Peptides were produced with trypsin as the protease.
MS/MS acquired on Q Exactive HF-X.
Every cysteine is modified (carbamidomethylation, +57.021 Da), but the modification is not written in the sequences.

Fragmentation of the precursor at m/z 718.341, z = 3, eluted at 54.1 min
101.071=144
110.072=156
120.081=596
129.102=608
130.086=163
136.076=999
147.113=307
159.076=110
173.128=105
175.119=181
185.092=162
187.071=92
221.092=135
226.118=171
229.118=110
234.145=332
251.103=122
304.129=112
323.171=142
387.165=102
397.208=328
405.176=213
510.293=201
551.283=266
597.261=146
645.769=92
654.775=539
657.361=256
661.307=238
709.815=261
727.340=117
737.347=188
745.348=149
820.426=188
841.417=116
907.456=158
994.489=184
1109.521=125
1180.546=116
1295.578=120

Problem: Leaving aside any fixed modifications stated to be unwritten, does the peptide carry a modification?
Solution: Nope.

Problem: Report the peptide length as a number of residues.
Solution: Its length is 19 residues.

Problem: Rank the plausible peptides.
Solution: YGTTPPQLDADSSYFLYSK
Chance of being right: 0.99

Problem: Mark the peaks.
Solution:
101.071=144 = Q immonium
110.072=156 = ?
120.081=596 = F immonium
129.102=608 = y(1)-H2O
130.086=163 = y(1)-NH3
136.076=999 = Y immonium
147.113=307 = y(1)
159.076=110 = int(GT)
173.128=105 = ?
175.119=181 = ?
185.092=162 = ?
187.071=92 = int(DA)
221.092=135 = b(2)
226.118=171 = int(PQ)
229.118=110 = int(LD)
234.145=332 = y(2)
251.103=122 = int(SY)
304.129=112 = b(3)-H2O
323.171=142 = int(PPQ)
387.165=102 = ?
397.208=328 = y(3)
405.176=213 = b(4)-H2O
510.293=201 = y(4)
551.283=266 = int(PPQLD)
597.261=146 = ?
645.769=92 = ?
654.775=539 = ?
657.361=256 = y(5)
661.307=238 = ?
709.815=261 = ?
727.340=117 = b(7)-H2O
737.347=188 = ?
745.348=149 = b(7)
820.426=188 = y(6)
841.417=116 = b(8)-NH3
907.456=158 = y(7)
994.489=184 = y(8)
1109.521=125 = y(9)
1180.546=116 = y(10)
1295.578=120 = y(11)

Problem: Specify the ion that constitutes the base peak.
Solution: The peak at m/z 136.076 belongs to Y immonium, i.e. the immonium ion of tyrosine.

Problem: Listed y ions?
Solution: y1, y2, y3, y4, y5, y6, y7, y8, y9, y10 and y11.